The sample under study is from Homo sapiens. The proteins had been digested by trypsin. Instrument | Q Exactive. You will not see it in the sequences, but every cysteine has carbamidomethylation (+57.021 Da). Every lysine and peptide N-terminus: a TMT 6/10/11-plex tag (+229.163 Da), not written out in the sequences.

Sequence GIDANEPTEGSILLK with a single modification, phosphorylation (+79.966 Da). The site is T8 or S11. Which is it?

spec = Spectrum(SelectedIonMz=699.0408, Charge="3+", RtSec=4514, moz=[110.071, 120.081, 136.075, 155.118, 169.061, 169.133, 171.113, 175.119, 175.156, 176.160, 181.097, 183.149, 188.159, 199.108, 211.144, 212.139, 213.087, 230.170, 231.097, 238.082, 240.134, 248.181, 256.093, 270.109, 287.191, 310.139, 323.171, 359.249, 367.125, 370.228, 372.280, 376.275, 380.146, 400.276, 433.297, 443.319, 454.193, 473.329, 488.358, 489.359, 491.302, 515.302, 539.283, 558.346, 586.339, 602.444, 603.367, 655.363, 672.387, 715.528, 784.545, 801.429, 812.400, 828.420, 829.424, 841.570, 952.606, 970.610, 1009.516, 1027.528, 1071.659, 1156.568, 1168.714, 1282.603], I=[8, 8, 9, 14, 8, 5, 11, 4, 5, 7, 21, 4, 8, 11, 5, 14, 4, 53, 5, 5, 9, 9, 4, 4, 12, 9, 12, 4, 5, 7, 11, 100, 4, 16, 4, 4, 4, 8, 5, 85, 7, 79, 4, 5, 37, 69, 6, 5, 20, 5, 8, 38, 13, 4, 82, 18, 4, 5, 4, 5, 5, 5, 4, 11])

Site = S11; peptide = GIDANEPTEGS(+79.97)ILLK. Evidence: b8 at 1027.528 and b9 at 1156.568. Fits S11. Does not fit T8.

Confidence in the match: 99%
Peak assignments:
* 376.275 = y1
* 489.359 = y2
* 602.444 = y3
* 715.528 = y4
* 287.191 = b1
* 400.276 = b2
* 515.302 = b3
* 586.339 = b4
* 829.424 = b6
* 1027.528 = b8
* 1156.568 = b9
* 359.249 = y1-NH3
* 784.545 = y5-H3PO4
* 841.570 = y6-H3PO4
* 970.610 = y7-H3PO4
* 1071.659 = y8-H3PO4
* 1168.714 = y9-H3PO4
* 812.400 = b6-NH3
* 1009.516 = b8-H2O
* 1282.603 = b11-H3PO4
* 372.280 = a2
* 558.346 = a4
* 801.429 = a6
* 171.113 = internal PT-CO
* 181.097 = internal PT-H2O
* 199.108 = internal PT
* 213.087 = internal TE-H2O
* 231.097 = internal TE
* 230.170 = whole tag